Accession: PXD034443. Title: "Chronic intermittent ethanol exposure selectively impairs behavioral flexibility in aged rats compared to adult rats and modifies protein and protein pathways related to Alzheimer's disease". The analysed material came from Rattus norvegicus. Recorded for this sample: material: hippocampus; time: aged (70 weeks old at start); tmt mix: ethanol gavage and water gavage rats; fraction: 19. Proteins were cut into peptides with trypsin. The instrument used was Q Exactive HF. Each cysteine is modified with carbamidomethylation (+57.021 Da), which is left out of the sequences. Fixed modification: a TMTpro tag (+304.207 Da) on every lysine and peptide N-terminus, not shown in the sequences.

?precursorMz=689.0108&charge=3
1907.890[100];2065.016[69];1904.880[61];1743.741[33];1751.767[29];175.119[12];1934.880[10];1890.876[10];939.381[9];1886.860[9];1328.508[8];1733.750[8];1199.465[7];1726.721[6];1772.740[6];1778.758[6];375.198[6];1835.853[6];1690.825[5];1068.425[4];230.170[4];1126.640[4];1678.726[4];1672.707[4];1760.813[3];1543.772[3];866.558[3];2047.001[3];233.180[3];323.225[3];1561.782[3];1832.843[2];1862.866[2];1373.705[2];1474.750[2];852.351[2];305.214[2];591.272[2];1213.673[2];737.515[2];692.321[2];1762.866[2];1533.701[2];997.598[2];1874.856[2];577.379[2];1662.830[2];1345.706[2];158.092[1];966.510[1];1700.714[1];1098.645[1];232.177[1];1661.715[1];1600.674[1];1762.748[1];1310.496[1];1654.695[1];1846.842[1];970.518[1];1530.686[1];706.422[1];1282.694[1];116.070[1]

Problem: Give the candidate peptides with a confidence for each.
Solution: KEMESCTSEAER [almost certain]

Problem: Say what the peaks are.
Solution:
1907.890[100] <n/a>;2065.016[69] <p>;1904.880[61] <n/a>;1743.741[33] <n/a>;1751.767[29] <n/a>;175.119[12] <y1>;1934.880[10] <n/a>;1890.876[10] <n/a>;939.381[9] <y8>;1886.860[9] <n/a>;1328.508[8] <y11>;1733.750[8] <n/a>;1199.465[7] <y10>;1726.721[6] <n/a>;1772.740[6] <n/a>;1778.758[6] <n/a>;375.198[6] <y3>;1835.853[6] <n/a>;1690.825[5] <b9>;1068.425[4] <y9>;230.170[4] <n/a>;1126.640[4] <b4>;1678.726[4] <n/a>;1672.707[4] <n/a>;1760.813[3] <n/a>;1543.772[3] <b8-18>;866.558[3] <b2>;2047.001[3] <n/a>;233.180[3] <n/a>;323.225[3] <n/a>;1561.782[3] <b8>;1832.843[2] <n/a>;1862.866[2] <n/a>;1373.705[2] <b6>;1474.750[2] <b7>;852.351[2] <y7>;305.214[2] <cleaved tag>;591.272[2] <y5>;1213.673[2] <b5>;737.515[2] <b1>;692.321[2] <y6>;1762.866[2] <n/a>;1533.701[2] <n/a>;997.598[2] <b3>;1874.856[2] <n/a>;577.379[2] <n/a>;1662.830[2] <a9>;1345.706[2] <a6>;158.092[1] <y1-17>;966.510[1] <n/a>;1700.714[1] <n/a>;1098.645[1] <a4>;232.177[1] <n/a>;1661.715[1] <n/a>;1600.674[1] <n/a>;1762.748[1] <n/a>;1310.496[1] <y11-18>;1654.695[1] <n/a>;1846.842[1] <n/a>;970.518[1] <n/a>;1530.686[1] <n/a>;706.422[1] <n/a>;1282.694[1] <n/a>;116.070[1] <n/a>